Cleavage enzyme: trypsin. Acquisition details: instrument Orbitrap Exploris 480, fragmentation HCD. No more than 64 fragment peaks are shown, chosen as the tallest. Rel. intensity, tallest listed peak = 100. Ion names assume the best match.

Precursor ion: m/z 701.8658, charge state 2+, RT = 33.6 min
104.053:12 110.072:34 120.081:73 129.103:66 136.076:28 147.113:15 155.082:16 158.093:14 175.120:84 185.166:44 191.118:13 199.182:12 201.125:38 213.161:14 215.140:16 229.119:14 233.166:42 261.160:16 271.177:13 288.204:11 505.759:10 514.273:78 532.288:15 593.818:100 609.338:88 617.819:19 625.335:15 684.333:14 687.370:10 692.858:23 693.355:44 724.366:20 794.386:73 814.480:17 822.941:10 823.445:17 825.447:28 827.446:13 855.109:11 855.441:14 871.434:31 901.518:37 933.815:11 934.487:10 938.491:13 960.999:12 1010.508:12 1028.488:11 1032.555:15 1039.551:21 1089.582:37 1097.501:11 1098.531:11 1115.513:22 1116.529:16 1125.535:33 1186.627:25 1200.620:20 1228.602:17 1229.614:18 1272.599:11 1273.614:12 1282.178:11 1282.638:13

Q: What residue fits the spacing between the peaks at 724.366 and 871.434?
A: Gap 147.068: phenylalanine (F), residue mass 147.068.

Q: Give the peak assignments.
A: 175.120 [y1 +R], 288.204 [y2 +L], 609.338 [y5 +FSS], 724.366 [y6 +D], 871.434 [y7 +F], 514.273 [y8²⁺ +R], 261.160 [b2 +LF], 532.288 [b4 +DR], 794.386 [b6 +FD], 1028.488 [b8 +FS], 1115.513 [b9 +S], 1228.602 [b10 +L], 158.093 [y1-NH3], 271.177 [y2-NH3], 1010.508 [y8-NH3], 505.759 [y8-NH3²⁺], 1125.535 [y9-NH3], 1272.599 [y10-NH3], 1097.501 [b9-H2O], 233.166 [a2], 692.858 [precursor-H2O²⁺], 693.355 [precursor-NH3²⁺], 201.125 [int. SL], 120.081 [Imm-F], 1229.614 [b10 iso1]

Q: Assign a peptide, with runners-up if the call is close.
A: LFDRFDFSSLR
Match confidence: confident, 99%

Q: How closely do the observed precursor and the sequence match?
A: Calc. m/z 701.8593, error +9.2 ppm.

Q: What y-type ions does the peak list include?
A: y1, y2, y5, y6, y7 and y8.

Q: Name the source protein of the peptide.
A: AMP-binding enzyme family protein (DVU_3065, Q726P1, Nitratidesulfovibrio vulgaris), residues 300 to 310.

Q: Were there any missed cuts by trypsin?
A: n = 1; after R4.